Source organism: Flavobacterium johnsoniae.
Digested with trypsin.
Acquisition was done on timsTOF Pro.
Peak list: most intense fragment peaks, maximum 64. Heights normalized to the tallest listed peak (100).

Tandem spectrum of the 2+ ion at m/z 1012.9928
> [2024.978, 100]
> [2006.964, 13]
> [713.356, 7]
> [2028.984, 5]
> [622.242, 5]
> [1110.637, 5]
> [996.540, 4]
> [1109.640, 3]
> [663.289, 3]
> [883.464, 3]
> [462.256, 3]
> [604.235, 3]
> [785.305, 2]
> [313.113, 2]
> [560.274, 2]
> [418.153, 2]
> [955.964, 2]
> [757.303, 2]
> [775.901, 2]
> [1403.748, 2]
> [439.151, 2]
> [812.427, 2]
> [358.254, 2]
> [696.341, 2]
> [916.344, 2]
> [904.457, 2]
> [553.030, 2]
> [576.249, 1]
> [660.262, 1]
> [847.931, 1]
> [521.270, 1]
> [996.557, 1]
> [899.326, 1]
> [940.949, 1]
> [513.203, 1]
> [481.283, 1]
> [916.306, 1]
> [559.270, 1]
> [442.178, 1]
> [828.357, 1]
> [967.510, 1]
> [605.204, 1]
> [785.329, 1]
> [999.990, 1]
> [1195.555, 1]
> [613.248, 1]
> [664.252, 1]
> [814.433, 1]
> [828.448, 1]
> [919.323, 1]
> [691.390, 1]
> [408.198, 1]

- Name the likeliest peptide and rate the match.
    NSESGFYMILAVHNSVEK (99%)

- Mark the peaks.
  2024.978 [parent]; 713.356 [y6]; 622.242 [b6]; 996.540 [y9]; 1109.640 [y10]; 883.464 [y8]; 462.256 [y4]; 604.235 [b6-H2O]; 785.305 [b7]; 313.113 [b3-H2O]; 418.153 [b4]; 955.964 [y17²⁺]; 775.901 [y13²⁺]; 1403.748 [y12]; 812.427 [y7]; 696.341 [y6-NH3]; 916.344 [b8]; 847.931 [y15²⁺]; 899.326 [b8-NH3]; 559.270 [y5-NH3]; 442.178 [int(FYM)]; 1195.555 [b11-H2O]